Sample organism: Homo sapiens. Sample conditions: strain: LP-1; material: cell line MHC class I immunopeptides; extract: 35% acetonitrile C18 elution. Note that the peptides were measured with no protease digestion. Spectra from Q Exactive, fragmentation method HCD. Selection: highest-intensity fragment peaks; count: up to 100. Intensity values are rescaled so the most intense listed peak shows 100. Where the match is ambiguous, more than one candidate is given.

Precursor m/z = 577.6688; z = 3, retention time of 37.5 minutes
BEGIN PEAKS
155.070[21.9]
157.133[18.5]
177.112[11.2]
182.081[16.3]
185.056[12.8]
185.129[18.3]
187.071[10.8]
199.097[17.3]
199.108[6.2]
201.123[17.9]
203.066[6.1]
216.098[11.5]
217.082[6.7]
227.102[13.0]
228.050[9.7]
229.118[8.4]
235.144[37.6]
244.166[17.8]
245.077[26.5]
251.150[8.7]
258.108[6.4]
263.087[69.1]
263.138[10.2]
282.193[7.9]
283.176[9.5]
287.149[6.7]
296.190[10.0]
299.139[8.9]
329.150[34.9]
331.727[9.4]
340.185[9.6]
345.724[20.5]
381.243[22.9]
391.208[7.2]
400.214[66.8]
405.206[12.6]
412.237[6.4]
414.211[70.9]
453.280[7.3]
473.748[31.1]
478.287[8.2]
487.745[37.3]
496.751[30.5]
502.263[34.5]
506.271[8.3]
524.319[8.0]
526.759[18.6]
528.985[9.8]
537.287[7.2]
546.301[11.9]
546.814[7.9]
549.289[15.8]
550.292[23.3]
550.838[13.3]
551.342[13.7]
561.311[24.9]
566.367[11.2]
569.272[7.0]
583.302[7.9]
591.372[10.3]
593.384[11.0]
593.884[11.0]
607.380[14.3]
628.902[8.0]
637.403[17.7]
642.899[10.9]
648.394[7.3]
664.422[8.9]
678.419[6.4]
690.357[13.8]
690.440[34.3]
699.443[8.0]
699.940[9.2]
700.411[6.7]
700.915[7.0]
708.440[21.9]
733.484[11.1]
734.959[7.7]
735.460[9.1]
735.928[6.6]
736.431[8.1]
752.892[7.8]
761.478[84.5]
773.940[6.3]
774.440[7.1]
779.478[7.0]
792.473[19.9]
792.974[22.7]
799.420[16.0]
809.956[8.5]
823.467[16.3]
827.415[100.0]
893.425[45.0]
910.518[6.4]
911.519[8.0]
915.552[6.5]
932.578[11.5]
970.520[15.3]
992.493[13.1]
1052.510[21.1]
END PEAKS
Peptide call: IAHRIVAPGKGILAADE [very strong]
PTMs: none
Elemental formula: C77H131N23O22
Intensity explained: 36%
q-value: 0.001
Protein: Fructose-bisphosphate aldolase A (ALDOA, P04075)
Organism: Homo sapiens
Fragment assignments:
761.478 b7
263.087 y2
400.214 y8-NH3(2+)
690.440 b6
245.077 y2-H2O
381.243 b7(2+)
792.974 b16(2+) isotope
345.724 b6(2+)
792.473 b16(2+)
157.133 a2
185.129 b2
799.420 y8-NH3
970.520 y10
607.380 b12(2+)
551.342 b11(2+) isotope
550.838 b11(2+)
566.367 int. PGKGIL
733.484 a7
591.372 b5
296.190 b5(2+)
283.176 int. PGK
699.940 b14(2+) isotope
735.460 b15(2+) isotope
478.287 b4
699.443 b14(2+)
734.959 b15(2+)
453.280 int. PGKGI
774.440 y15(2+) isotope
915.552 b9
258.108 int. AAD
773.940 y15(2+)